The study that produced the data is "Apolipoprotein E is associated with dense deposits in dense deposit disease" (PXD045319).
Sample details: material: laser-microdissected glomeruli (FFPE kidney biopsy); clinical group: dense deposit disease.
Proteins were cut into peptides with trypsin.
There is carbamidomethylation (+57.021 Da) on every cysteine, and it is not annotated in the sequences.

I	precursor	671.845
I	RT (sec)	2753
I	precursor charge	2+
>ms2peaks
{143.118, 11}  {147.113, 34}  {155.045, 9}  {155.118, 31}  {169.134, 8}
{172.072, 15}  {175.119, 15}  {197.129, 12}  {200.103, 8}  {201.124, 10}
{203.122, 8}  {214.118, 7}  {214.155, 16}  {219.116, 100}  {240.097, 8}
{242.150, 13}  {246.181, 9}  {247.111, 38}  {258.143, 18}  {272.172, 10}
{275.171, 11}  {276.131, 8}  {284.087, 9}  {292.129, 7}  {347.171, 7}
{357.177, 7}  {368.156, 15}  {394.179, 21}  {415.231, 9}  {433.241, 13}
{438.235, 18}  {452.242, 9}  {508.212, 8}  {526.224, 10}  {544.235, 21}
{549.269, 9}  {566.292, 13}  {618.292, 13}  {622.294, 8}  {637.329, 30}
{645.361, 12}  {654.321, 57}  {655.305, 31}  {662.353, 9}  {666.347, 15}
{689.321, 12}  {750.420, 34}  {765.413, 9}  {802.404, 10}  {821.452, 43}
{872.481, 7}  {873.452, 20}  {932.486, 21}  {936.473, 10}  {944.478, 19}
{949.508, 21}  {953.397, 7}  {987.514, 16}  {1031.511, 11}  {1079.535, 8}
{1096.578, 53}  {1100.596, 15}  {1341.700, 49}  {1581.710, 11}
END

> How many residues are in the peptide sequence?
Number of residues: 11.

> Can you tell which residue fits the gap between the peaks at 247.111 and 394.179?
Gap 147.068: phenylalanine (F), residue mass 147.068.

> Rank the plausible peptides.
M(ox)VFQALAQYQK (prob. 99%)

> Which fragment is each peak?
y1	147.113
QA internal	200.103
a2	219.116
b2	247.111
y2-17	258.143
y2	275.171
QY internal	292.129
FQA internal	347.171
b3	394.179
y3	438.235
y4-17	549.269
y4	566.292
y5	637.329
y6	750.420
y7	821.452
y8-17	932.486
y8	949.508
y9	1096.578

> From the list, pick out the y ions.
y1, y2, y3, y4, y5, y6, y7, y8 and y9.

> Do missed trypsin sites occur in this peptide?
None.

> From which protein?
Complement C3 (C3, P01024), residues 1274 to 1284; number of other genes with the same peptide: 1.

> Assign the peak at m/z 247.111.
m/z 247.111 is assigned as b2, that is, the first 2 residues (MV), charge 1+.